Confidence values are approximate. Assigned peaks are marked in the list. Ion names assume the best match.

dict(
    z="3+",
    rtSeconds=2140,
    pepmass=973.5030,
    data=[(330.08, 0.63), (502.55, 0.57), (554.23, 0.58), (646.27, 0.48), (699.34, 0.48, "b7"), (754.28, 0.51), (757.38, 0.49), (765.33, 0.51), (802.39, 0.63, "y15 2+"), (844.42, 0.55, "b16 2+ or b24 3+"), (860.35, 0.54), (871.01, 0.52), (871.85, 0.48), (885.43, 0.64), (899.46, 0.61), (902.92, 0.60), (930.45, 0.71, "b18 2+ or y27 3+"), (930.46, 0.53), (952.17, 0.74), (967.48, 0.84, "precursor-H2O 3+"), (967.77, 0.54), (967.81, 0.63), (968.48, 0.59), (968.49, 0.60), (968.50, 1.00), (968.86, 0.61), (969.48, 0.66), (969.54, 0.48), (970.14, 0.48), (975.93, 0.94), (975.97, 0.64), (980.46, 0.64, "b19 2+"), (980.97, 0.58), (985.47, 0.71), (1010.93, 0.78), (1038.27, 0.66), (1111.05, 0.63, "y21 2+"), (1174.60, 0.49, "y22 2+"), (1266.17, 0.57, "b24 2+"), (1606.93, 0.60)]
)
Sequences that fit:
#1 EGVGVEKGLMTTIHAYTATQKTVDGPSK	fairly confident, 90%
PTMs: none; Monoisotopic mass: 2917.4855 Da; Intensity explained: 23%

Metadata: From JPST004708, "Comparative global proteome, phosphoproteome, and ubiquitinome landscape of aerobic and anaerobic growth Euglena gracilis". Source organism: Euglena gracilis. Recorded for this sample: strain: NIES-48; material: cells; treatment: aerobic; medium: nitrogen-free modified Cramer-Myers medium pH 3.5; extract: K-epsilon-GG ubiquitin remnant peptide enrichment; method: timsTOF HT, 60 min gradient, DDA. Protease used: trypsin. Expect fragment mass errors of up to 0.5 m/z.